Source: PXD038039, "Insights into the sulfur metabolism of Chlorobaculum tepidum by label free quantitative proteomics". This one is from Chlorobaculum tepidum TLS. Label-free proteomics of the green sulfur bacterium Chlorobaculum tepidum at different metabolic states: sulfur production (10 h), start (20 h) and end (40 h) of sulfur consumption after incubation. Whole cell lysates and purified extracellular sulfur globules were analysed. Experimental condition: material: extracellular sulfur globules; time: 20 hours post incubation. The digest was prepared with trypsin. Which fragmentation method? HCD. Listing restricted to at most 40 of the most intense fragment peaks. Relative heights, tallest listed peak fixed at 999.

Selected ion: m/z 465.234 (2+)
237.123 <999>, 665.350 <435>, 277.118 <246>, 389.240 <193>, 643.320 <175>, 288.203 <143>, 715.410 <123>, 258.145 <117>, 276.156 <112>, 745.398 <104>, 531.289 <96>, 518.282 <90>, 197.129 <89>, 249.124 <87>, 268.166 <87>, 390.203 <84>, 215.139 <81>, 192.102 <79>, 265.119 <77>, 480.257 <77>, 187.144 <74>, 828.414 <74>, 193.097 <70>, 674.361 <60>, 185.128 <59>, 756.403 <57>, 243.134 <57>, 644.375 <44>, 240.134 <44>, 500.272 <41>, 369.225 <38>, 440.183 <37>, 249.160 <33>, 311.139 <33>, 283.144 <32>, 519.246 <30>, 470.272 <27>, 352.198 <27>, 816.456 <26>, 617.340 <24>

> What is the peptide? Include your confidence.
TYFELEK
Match probability: 0.99
Runners-up: n/a

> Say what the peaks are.
237.123 -> a_2+; 665.350 -> y_5+; 277.118 -> internal-FE; 389.240 -> y_3+; 258.145 -> y_2-H2O+; 276.156 -> y_2+; 518.282 -> y_4+; 249.124 -> internal-FE-CO; 390.203 -> internal-FEL; 215.139 -> internal-EL-CO; 265.119 -> b_2+; 828.414 -> y_6+; 243.134 -> internal-EL; 500.272 -> y_4-H2O+; 440.183 -> internal-YFE; 311.139 -> internal-YF; 283.144 -> internal-YF-CO; 519.246 -> internal-FELE